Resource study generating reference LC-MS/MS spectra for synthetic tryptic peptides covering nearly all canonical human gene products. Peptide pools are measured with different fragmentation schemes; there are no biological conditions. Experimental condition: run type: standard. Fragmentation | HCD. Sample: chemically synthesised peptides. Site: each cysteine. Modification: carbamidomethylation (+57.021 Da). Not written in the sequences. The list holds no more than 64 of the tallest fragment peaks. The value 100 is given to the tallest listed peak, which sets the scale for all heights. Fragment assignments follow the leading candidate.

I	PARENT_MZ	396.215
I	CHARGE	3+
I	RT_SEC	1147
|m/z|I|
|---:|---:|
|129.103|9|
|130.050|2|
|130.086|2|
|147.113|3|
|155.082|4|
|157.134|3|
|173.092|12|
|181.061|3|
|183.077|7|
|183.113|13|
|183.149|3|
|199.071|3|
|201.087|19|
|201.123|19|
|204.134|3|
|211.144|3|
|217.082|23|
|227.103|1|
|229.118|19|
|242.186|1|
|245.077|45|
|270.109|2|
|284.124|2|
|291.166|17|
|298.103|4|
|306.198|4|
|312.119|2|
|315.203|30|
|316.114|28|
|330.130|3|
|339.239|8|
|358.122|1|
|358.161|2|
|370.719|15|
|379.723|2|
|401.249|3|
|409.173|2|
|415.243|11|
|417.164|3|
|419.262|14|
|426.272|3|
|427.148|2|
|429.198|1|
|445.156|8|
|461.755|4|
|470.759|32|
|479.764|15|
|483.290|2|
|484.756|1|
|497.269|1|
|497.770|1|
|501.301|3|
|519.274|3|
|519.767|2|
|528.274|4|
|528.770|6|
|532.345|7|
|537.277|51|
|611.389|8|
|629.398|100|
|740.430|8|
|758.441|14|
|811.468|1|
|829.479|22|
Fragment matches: 147.113 = y1, 204.134 = y2, 291.166 = y3, 419.262 = y4, 532.345 = y5, 629.398 = y6, 315.203 = y6²⁺, 758.441 = y7, 379.723 = y7²⁺, 829.479 = y8, 415.243 = y8²⁺, 479.764 = y9²⁺, 537.277 = y10²⁺, 229.118 = b2, 358.161 = b3, 429.198 = b4, 129.103 = y1-H2O, 130.086 = y1-NH3, 401.249 = y4-H2O, 611.389 = y6-H2O, 306.198 = y6-H2O²⁺, 740.430 = y7-H2O, 370.719 = y7-H2O²⁺, 811.468 = y8-H2O, 470.759 = y9-H2O²⁺, 528.274 = y10-H2O²⁺, 201.123 = a2, 173.092 = int. EA-CO, 183.077 = int. EA-H2O, 183.149 = int. PL-CO, 201.087 = int. EA, 211.144 = int. PL, 217.082 = int. DE-CO, 227.103 = int. EP, 242.186 = int. LK, 245.077 = int. DE, 298.103 = int. DEA-H2O, 312.119 = int. EAE-H2O, 316.114 = int. DEA, 330.130 = int. EAE, 339.239 = int. PLK, 426.272 = int. PLKS, 445.156 = int. DEAE, 483.290 = int. PLKSG
Suggested sequence: LDEAEPLKSGK
Posterior probability: 99%
Calculated mass: 1185.6241 Da | Backbone bonds with an ion: 10 of 10 | Order taken from the database: none